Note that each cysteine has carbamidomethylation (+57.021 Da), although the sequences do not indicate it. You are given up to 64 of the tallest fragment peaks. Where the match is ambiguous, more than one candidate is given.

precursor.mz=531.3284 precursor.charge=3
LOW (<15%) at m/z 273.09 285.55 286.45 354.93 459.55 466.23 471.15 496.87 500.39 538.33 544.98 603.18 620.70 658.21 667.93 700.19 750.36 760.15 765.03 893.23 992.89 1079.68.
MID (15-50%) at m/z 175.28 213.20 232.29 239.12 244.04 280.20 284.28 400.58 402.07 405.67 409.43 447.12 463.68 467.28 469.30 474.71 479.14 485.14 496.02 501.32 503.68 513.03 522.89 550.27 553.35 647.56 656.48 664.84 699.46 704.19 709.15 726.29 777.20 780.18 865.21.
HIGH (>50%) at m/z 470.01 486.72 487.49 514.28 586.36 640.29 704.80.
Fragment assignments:
175.28	y1+
232.29	y2+
469.30	y5-H2O+
470.01	y13+++
487.49	y5+
503.68	b9++
538.33	b5-NH3+
553.35	b10++
586.36	y6+
640.29	y12++
699.46	y7+
704.80	y13++
Ranking:
#1 ALKNKPQIIVGTPGR [near certain, 99%]
Mods: none
Formula: C71H126N22O19
Intensity explained: 34%
Cleavages seen: 7 of 14
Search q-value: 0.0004
Organism: Trichococcus patagoniensis
Neutral mass: 1590.963 Da

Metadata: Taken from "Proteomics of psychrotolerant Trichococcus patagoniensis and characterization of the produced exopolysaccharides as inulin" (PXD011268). Origin (species): Trichococcus patagoniensis. Recorded for this sample: strain: DSM 18806T; material: cells; treatment: growth at 0 °C; extract: French press lysate, in-gel tryptic digest; fraction: gel slice b. Digestion: trypsin. Fragmentation was carried out by CID, with LTQ Orbitrap as the instrument. Fragment m/z values are accurate only to about 0.5.